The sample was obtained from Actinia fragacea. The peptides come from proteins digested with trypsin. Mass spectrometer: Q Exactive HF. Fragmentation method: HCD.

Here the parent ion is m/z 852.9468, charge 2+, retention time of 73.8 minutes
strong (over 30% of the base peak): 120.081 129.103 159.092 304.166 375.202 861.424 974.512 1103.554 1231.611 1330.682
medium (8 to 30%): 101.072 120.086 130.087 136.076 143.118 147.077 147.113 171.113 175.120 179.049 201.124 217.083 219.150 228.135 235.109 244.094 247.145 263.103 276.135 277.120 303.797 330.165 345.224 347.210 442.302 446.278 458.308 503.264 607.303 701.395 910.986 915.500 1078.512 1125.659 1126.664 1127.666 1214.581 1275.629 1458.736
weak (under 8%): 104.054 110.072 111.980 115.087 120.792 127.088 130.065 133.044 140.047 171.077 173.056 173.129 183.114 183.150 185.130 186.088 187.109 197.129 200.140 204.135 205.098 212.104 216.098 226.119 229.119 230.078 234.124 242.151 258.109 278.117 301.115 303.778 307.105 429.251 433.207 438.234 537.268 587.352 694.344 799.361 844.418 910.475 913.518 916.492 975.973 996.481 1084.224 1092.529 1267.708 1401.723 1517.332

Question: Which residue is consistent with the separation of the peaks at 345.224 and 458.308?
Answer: Here the gap is 113.084, a match for leucine or isoleucine (L/I) with its residue mass of 113.084.

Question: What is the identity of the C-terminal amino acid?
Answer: It is arginine (R).

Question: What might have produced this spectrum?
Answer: {"VFGAVQELC[+57.0215]NELGIR": "99%"}

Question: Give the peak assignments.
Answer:
* 101.072 = Imm-Q
* 120.081 = Imm-F
* 133.044 = Imm-C(cam)
* 143.118 = int(AV-CO)
* 171.113 = int(AV)
* 175.120 = y1
* 200.140 = int(VQ-CO)
* 205.098 = int(FG)
* 216.098 = int(NE-CO)
* 219.150 = a2
* 228.135 = int(VQ)
* 244.094 = int(NE)
* 247.145 = b2
* 258.109 = int(QE)
* 276.135 = int(FGA)
* 304.166 = b3
* 345.224 = y3
* 347.210 = a4
* 375.202 = b4
* 458.308 = y4
* 587.352 = y5
* 607.303 = y10-H2O++
* 701.395 = y6
* 861.424 = y7
* 974.512 = y8
* 1103.554 = y9
* 1214.581 = y10-NH3
* 1231.611 = y10
* 1330.682 = y11
* 1401.723 = y12
* 1458.736 = y13

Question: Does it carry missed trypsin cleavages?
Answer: No site was missed.

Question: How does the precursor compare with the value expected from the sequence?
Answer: The theoretical m/z is 852.9405, which gives an error of +7.4 ppm.